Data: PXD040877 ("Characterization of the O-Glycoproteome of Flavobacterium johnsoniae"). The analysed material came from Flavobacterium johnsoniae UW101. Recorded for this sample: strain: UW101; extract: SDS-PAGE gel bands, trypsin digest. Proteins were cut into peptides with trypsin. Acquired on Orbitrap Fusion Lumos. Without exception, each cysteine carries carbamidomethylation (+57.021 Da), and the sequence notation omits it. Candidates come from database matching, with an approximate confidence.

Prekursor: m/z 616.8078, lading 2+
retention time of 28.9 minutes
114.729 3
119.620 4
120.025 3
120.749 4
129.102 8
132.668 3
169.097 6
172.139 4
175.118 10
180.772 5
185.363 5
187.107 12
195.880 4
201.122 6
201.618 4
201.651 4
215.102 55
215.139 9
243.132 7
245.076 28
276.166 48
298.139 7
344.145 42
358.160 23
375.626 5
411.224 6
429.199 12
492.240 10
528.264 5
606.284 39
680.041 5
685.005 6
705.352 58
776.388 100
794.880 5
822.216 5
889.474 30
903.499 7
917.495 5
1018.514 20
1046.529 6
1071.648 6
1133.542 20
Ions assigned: 175.118 y1+ | 187.107 a2+ | 215.102 b2+ | 215.139 EL-CO internal | 243.132 EL internal | 245.076 DE internal | 276.166 y2+ | 344.145 b3+ | 358.160 DEL internal | 429.199 DELA internal | 492.240 y4+ | 528.264 b5+ | 606.284 y5+ | 705.352 y6+ | 776.388 y7+ | 889.474 y8+ | 1018.514 y9+ | 1133.542 y10+
Call: VDELAVNTDTR (99%)
Modified residues: none
Molecular formula: C50H85N15O21
Calculated monoisotopic mass: 1231.6044 Da
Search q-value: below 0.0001
Protein match: Transcription termination/antitermination protein NusG (nusG, A5FIK1)
Position in protein: 116-126
Organism: Flavobacterium johnsoniae
Precursor neutral mass: 1231.601 Da
Order taken from the database: T8-D9